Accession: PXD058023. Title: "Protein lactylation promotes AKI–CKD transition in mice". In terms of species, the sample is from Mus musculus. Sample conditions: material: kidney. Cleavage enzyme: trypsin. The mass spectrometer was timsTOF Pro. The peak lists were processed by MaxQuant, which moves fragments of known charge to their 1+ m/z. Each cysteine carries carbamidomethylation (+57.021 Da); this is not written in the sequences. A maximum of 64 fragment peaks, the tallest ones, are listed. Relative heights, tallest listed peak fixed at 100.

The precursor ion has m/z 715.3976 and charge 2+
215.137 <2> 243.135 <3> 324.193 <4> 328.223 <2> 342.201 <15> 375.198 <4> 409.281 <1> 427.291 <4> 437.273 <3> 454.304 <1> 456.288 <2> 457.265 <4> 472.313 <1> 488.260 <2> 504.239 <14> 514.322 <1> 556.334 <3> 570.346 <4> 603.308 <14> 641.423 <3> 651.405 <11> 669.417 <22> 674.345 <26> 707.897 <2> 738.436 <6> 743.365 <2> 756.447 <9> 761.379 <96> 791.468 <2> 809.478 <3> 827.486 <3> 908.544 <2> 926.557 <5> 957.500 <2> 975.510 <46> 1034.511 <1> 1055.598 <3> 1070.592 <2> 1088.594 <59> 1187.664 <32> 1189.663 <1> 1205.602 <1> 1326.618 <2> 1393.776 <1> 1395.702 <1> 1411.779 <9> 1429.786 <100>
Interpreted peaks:
1429.786	parent
761.379	y7
1088.594	y9
975.510	y8
1187.664	y10
674.345	y6
669.417	b5
342.201	b3
603.308	y5
504.239	y4
651.405	b5-H2O
756.447	b6
738.436	b6-H2O
926.557	b8
427.291	int. VLK[hydroxyisobutyryl]
375.198	y3
324.193	b3-H2O
243.135	b2
641.423	a5
809.478	b7-H2O
827.486	b7
1055.598	b9
437.273	b4-H2O
908.544	b8-H2O
743.365	y7-H2O
488.260	y8²⁺
957.500	y8-H2O
1070.592	y9-H2O
328.223	int. LK[hydroxyisobutyryl]
215.137	a2
514.322	int. VLK[hydroxyisobutyryl]S
Candidates, best first: {"ELVLK[hydroxyisobutyryl]SAVEAER": "90%"}
Modifications: hydroxyisobutyrylation on K5; Molecular formula: C62H108N16O22; Precursor mass error: -1.2 ppm; Matched intensity: 93%; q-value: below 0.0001; From protein: Dolichyl-diphosphooligosaccharide--protein glycosyltransferase subunit 1 (Rpn1, Q91YQ5); Species: Mus musculus; Neutral mass: 1428.781 Da; Order not shown by the fragments: E1-L2, A10-R12